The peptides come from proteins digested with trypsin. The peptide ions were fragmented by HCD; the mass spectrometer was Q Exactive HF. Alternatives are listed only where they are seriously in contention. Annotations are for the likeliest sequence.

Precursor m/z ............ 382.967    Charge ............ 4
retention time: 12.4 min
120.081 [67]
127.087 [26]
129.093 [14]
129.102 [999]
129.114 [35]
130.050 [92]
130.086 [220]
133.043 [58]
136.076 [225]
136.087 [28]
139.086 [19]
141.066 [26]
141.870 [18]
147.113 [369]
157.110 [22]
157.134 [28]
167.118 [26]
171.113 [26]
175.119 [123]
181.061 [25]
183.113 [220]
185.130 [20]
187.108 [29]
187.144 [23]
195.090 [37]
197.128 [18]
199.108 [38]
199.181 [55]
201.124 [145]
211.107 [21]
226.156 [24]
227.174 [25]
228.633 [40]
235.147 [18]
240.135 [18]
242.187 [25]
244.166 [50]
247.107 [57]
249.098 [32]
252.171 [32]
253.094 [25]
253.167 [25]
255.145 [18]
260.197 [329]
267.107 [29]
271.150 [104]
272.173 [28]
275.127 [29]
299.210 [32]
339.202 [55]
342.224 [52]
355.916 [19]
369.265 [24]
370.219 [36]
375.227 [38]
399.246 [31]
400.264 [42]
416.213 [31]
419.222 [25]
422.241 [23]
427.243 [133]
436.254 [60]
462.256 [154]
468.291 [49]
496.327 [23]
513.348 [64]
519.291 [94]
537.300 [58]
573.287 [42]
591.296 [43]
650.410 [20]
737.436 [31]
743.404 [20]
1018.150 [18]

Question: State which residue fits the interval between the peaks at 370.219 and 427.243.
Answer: Measured gap 57.024 versus residue mass 57.021: a match to glycine (G).

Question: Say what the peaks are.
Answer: 129.102 is y1-H2O+ | 147.113 is y1+ | 130.086 is y1-NH3+ | 427.243 is b5+ | 271.150 is b3+ | 513.348 is y4+ | 342.224 is a4+ | 244.166 is y2+ | 400.264 is y3+ | 370.219 is b4+ | 129.114 is a1+ | 399.246 is a5+ | 737.436 is y6+ | 226.156 is y2-H2O+ | 496.327 is y4-NH3+ | 650.410 is y5+

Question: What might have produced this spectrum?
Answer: {"RGGVGHDLSHIRPK": "99%"}